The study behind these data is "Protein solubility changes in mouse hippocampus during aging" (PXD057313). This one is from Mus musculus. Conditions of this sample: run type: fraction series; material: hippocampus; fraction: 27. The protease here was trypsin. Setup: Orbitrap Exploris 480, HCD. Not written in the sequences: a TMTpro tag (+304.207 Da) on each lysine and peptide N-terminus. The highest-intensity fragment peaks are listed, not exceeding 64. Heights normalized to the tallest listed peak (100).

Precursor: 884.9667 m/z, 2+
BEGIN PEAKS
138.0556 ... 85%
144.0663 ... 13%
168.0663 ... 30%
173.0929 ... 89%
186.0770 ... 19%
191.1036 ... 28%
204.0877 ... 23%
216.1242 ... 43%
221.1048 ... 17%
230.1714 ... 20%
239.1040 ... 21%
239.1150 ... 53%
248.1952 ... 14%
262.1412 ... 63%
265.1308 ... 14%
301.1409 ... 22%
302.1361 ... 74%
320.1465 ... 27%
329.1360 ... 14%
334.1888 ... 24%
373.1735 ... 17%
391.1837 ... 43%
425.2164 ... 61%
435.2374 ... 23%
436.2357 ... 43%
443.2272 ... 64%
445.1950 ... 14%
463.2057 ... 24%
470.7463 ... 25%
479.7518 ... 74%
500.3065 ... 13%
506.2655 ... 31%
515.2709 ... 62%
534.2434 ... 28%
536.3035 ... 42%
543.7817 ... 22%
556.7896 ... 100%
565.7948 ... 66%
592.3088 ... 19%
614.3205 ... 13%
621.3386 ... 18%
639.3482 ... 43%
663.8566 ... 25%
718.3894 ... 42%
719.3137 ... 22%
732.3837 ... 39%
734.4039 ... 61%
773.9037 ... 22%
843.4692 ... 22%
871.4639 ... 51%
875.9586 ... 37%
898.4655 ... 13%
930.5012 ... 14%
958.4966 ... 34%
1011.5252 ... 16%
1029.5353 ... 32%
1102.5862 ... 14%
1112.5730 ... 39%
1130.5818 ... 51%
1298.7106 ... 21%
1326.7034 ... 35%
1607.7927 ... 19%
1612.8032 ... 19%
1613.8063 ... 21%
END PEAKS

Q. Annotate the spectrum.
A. 443.2272 y4, 639.3482 y6 +PV, 898.4655 y9 +SAT, 536.3035 b3 +GSS, 734.4039 b5 +PT, 871.4639 b6 +H, 958.4966 b7 +S, 479.7518 b7 2+, 1029.5353 b8 +A, 515.2709 b8 2+, 1130.5818 b9 +T, 565.7948 b9 2+, 614.3205 b10 2+ +P, 1326.7034 b11 +V, 663.8566 b11 2+, 732.3837 b12 2+ +H, 425.2164 y4-H2O, 621.3386 y6-H2O, 470.7463 b7-H2O 2+, 1011.5252 b8-H2O, 506.2655 b8-H2O 2+, 1112.5730 b9-H2O, 556.7896 b9-H2O 2+, 773.9037 b13-H2O 2+, 843.4692 a6, 930.5012 a7, 1102.5862 a9, 1298.7106 a11, 875.9586 precursor-H2O 2+, 173.0929 int(AT), 221.1048 int(TH-H2O), 239.1150 int(TH), 334.1888 int(PVH), 373.1735 int(SSPT), 435.2374 int(TPVH)

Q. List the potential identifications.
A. GSSPTHSATPVHTSV
Conf.: high
Runners-up: none in contention

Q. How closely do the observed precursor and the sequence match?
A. m/z calculated: 884.9611. Resulting error: +6.3 ppm.

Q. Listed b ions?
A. b3, b5, b6, b7, b8, b9, b10, b11 and b12.